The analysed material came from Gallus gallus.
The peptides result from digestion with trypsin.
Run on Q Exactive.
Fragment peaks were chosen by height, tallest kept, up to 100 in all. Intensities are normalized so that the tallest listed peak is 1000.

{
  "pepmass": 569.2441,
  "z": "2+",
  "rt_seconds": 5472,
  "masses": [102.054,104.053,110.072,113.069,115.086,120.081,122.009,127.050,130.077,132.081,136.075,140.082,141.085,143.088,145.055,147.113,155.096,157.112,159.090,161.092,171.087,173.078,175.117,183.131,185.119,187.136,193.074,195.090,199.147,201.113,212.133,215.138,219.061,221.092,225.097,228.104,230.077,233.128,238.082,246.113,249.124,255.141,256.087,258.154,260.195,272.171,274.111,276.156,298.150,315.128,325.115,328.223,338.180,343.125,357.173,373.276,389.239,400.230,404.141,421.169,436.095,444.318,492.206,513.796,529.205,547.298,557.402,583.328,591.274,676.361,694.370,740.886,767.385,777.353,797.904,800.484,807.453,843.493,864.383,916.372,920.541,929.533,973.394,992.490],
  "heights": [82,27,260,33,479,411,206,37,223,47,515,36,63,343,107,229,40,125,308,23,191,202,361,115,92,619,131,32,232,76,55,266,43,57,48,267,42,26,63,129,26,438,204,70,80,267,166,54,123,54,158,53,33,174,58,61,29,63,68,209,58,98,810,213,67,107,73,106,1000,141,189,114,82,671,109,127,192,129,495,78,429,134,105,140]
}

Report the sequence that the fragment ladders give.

At charge 2+, a precursor m/z of 569.2441 gives a neutral mass of 1136.474 Da.

y series | from C-terminus | start H2O + H+ (19.018):
y1 175.117: +156.099 = R
y2 272.171: +97.054 = P
y3 421.169: +148.998 = C(+45.99)
y4 492.206: +71.037 = A
y5 591.274: +99.068 = V
y6 777.353: +186.079 = W
y7 864.383: +87.030 = S
The last y ion falls 273.10 short of MH+, which corresponds to a gap that could be S + W

Sequence with mass gaps: <273.10>SWVAC(mmts)PR.

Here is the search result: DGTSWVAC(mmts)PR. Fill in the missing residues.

Gap 273.10 -> DGT (273.096)
Calculated mass 1136.474 Da; observed 1136.474 Da.

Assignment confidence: 99%
Assignments: y1 at 175.117, y2 at 272.171, y3 at 421.169, y4 at 492.206, y5 at 591.274, y6 at 777.353, y7 at 864.383, y3-NH3 at 404.141, b4-H2O at 343.125, b5-H2O at 529.205, imm(W) at 159.090